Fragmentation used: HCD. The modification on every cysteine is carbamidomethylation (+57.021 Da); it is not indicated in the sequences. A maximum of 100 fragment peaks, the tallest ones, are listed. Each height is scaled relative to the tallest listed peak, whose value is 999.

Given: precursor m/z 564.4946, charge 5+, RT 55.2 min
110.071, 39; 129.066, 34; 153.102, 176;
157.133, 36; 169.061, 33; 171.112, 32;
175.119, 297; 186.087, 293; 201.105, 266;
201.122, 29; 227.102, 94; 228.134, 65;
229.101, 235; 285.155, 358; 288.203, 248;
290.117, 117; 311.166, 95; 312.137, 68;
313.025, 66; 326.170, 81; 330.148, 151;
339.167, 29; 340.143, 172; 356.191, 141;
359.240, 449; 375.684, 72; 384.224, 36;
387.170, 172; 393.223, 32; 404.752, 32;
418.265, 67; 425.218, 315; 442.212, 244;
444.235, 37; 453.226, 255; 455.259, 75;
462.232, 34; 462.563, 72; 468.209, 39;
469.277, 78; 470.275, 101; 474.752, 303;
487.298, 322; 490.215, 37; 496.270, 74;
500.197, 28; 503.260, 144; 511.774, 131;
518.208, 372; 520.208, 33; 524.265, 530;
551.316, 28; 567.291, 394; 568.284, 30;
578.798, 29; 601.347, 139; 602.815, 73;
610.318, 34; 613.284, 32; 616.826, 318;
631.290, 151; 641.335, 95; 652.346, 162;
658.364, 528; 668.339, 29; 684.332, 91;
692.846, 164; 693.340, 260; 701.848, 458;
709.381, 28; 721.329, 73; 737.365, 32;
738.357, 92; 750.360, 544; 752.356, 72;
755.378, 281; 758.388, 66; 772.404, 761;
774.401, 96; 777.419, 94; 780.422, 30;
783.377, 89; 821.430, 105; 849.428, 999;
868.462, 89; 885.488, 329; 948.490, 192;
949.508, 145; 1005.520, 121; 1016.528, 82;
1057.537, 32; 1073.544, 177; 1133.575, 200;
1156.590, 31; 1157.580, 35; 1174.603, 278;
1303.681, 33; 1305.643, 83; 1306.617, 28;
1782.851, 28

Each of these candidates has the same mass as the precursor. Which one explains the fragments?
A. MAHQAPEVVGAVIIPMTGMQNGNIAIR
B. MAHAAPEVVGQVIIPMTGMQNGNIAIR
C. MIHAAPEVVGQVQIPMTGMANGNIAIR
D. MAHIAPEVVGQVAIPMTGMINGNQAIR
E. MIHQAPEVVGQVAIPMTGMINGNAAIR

D = MAHIAPEVVGQVAIPMTGMINGNQAIR. Matches among the b and y ions: 14 for A, 13 for B, 18 for C, 31 for D and 7 for E.

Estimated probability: 0.99
Annotation: 110.071 (imm(H)) | 171.112 (internal-VA) | 175.119 (y1+) | 186.087 (internal-GQ) | 201.105 (internal-PM-CO) | 227.102 (internal-PE) | 228.134 (internal-QV) | 229.101 (internal-PM) | 285.155 (internal-VGQ) | 288.203 (y2+) | 290.117 (internal-MTG) | 311.166 (b6++) | 312.137 (internal-PMT-H2O) | 326.170 (internal-PEV) | 330.148 (internal-PMT) | 340.143 (b3+) | 356.191 (internal-GQVA) | 359.240 (y3+) | 375.684 (b7++) | 384.224 (internal-VVGQ) | 387.170 (internal-PMTG) | 393.223 (internal-AHIA) | 425.218 (b8++) | 453.226 (b4+) | 470.275 (y4-NH3+) | 474.752 (b9++) | 487.298 (y4+) | 496.270 (a5+) | 503.260 (b10++) | 518.208 (internal-PMTGM) | 524.265 (b5+) | 567.291 (b11++) | 578.798 (y11-H2O++) | 601.347 (y5+) | 610.318 (internal-PEVVGQ) | 616.826 (b12++) | 631.290 (internal-PMTGMI) | 641.335 (y6-NH3+) | 652.346 (b13++) | 658.364 (y6+) | 692.846 (y13-H2O++) | 693.340 (y13-NH3++) | 701.848 (y13++) | 750.360 (b7+) | 755.378 (y7-NH3+) | 758.388 (y14++) | 772.404 (y7+) | 821.430 (a8+) | 849.428 (b8+) | 868.462 (y8-NH3+) | 885.488 (y8+) | 948.490 (b9+) | 1005.520 (b10+) | 1016.528 (y9+) | 1073.544 (y10+) | 1133.575 (b11+) | 1156.590 (y11-H2O+) | 1157.580 (y11-NH3+) | 1174.603 (y11+) | 1303.681 (b13+) | 1305.643 (y12+)